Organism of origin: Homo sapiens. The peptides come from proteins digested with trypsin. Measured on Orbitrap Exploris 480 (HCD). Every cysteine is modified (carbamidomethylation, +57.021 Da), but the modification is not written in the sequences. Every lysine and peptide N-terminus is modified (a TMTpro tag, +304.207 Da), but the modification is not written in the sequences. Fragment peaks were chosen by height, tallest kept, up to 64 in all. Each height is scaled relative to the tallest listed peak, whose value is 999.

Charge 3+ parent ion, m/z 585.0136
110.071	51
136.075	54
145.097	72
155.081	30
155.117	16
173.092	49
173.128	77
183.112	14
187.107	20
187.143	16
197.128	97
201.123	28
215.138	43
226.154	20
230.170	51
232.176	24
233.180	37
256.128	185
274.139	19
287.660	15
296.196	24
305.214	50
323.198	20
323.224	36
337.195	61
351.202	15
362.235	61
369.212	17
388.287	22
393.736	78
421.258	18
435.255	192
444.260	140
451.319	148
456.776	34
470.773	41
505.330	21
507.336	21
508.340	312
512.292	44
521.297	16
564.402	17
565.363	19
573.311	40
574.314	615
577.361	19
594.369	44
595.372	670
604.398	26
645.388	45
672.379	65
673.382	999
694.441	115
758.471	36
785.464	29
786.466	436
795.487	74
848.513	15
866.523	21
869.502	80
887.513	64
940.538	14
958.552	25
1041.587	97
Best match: GPDVLTATVSGK
Certainty: confident, 99%
Molecular formula: C65[13C]14H135N15[15N]4O24
Monoisotopic mass: 1752.0278 Da
Error: -5.1 ppm
Explained intensity: 78%
Source protein: Inter-alpha-trypsin inhibitor heavy chain H4 (ITIH4, Q14624)
Protein's organism: Homo sapiens
Residues the ladder does not order: P2-D3
Explained peaks: 145.097 internal-TA-CO | 155.081 internal-TA-H2O | 173.092 internal-TA | 173.128 internal-TV-CO | 183.112 internal-TV-H2O | 187.107 internal-VS | 187.143 internal-LT-CO | 197.128 internal-LT-H2O | 201.123 internal-TV | 215.138 internal-LT | 256.128 internal-TAT-H2O | 274.139 internal-TAT | 305.214 intact tag | 362.235 b1 | 451.319 y1 | 508.340 y2 | 574.314 b3 | 577.361 y3-H2O | 595.372 y3 | 645.388 a4 | 673.382 b4 | 694.441 y4 | 758.471 a5 | 786.466 b5 | 795.487 y5 | 848.513 y6-H2O | 866.523 y6 | 869.502 b6-H2O | 887.513 b6 | 940.538 b7-H2O | 958.552 b7 | 1041.587 b8-H2O